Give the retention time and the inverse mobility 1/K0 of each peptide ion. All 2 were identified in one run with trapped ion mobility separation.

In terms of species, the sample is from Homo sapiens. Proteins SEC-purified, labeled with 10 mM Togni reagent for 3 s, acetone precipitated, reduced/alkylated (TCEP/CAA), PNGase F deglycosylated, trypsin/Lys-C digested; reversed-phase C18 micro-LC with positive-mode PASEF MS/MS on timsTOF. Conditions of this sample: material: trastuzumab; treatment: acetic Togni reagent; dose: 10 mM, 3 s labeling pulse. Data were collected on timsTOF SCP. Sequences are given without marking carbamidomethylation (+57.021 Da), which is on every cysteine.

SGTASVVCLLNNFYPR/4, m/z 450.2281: 34.1 min, 1/K0 0.781
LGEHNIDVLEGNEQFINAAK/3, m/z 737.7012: 26.1 min, 1/K0 0.898